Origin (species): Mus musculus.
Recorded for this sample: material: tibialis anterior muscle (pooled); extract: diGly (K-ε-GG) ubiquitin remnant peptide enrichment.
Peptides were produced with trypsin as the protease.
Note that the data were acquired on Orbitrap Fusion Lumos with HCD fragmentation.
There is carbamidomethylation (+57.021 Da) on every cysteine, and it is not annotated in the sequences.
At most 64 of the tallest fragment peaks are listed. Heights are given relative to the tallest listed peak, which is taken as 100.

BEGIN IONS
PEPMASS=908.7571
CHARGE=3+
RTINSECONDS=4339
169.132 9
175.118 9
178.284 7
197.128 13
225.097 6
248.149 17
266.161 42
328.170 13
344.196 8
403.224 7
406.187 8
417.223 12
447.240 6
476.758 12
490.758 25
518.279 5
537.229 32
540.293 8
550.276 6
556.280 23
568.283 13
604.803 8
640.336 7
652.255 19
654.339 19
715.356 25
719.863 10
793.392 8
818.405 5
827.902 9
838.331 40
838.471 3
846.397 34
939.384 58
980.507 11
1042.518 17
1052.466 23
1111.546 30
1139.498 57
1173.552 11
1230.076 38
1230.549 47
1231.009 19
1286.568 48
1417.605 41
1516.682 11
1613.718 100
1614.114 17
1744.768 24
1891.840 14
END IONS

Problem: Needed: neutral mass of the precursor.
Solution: Applying (m/z − 1.00728) × 3 yields 2723.249 Da.

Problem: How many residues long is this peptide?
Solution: It has 22 residues.

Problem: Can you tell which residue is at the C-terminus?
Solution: Arginine, i.e. R.

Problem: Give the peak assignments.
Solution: 175.118 [y1] | 406.187 [y3] | 537.229 [y4] | 652.255 [y5] | 838.331 [y6] | 939.384 [y7] | 1052.466 [y8] | 1139.498 [y9] | 1286.568 [y10] | 1417.605 [y11] | 1516.682 [y12] | 1613.718 [y13] | 1744.768 [y14] | 1891.840 [y15] | 1230.076 [y20++] | 266.161 [b2] | 417.223 [b7++] | 980.507 [b8] | 490.758 [b8++] | 1111.546 [b9] | 556.280 [b9++] | 604.803 [b10++] | 654.339 [b11++] | 719.863 [b12++] | 793.392 [b13++] | 248.149 [b2-H2O] | 827.902 [b14-H2O++] | 169.132 [internal PV-CO] | 197.128 [internal PV] | 225.097 [internal SH] | 328.170 [internal MPV] | 344.196 [internal PFV] | 715.356 [internal PFVSHF]

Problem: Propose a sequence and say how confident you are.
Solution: HKPFVSHFMPVMFSLTWDMACR (probable, 90%)

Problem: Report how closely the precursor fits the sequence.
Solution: With a calculated m/z of 908.7617, the error comes to -5.1 ppm.

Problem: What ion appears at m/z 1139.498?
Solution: The ion at m/z 1139.498 is y9, corresponding to the last 9 residues (SLTWDMACR), charge 1+.